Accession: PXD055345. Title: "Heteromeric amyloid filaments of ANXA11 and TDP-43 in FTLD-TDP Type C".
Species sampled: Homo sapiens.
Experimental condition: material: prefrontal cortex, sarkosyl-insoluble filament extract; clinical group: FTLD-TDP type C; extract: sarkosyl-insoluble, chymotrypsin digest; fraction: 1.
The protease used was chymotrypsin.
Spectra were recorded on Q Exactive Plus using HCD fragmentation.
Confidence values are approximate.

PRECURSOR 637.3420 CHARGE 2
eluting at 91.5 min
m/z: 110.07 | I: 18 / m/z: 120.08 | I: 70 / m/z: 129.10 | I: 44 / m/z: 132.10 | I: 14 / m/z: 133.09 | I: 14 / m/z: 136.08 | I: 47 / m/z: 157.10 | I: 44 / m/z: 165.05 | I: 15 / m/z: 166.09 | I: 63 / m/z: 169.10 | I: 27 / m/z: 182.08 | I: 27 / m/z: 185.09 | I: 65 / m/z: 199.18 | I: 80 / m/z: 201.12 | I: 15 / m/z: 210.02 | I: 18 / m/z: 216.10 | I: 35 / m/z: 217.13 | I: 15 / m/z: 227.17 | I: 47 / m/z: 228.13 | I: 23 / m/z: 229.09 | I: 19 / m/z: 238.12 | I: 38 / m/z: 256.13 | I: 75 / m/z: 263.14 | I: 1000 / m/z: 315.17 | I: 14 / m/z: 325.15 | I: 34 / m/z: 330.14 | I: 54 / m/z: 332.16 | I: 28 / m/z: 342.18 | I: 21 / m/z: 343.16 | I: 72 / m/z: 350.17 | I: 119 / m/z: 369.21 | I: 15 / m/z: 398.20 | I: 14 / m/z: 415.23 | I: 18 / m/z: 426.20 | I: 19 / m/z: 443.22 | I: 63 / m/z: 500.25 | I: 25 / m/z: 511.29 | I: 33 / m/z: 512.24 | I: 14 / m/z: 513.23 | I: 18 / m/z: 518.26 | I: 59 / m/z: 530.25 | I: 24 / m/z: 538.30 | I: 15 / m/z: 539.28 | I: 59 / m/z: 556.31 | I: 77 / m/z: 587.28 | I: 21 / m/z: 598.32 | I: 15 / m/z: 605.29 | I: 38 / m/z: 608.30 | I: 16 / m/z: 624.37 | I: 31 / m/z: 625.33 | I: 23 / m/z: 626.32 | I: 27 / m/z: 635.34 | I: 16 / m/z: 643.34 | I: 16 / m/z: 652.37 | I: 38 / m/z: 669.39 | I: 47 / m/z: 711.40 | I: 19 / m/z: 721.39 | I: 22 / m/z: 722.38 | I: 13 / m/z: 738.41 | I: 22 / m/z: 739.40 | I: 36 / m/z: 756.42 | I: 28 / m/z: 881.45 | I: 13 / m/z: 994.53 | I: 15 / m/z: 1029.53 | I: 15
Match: LITNNISPASPF [99%]
Modifications: none
Bond coverage: 7 of 11
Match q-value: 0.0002
Protein: NADH-ubiquinone oxidoreductase chain 5 (MT-ND5, P03915)
Observed mass: 1272.669 Da
Order not shown by the fragments: T3-N5, P8-A9
Peak assignments: 166.09 is y1 | 263.14 is y2 | 350.17 is y3 | 518.26 is y5 | 605.29 is y6 | 227.17 is b2 | 556.31 is b5 | 669.39 is b6 | 756.42 is b7 | 332.16 is y3-H2O | 500.25 is y5-H2O | 587.28 is y6-H2O | 538.30 is b5-H2O | 539.28 is b5-NH3 | 652.37 is b6-NH3 | 738.41 is b7-H2O | 739.40 is b7-NH3 | 994.53 is b10-NH3 | 199.18 is a2 | 157.10 is SP-CO internal | 169.10 is PA internal | 185.09 is SP internal | 201.12 is IS internal | 216.10 is TN internal | 228.13 is NI internal | 229.09 is NN internal | 238.12 is SPA-H2O internal | 256.13 is SPA internal | 315.17 is NIS internal | 330.14 is TNN internal | 342.18 is NNI internal | 343.16 is SPAS internal | 369.21 is ISPA internal | 443.22 is ITNN internal | 120.08 is imm(F)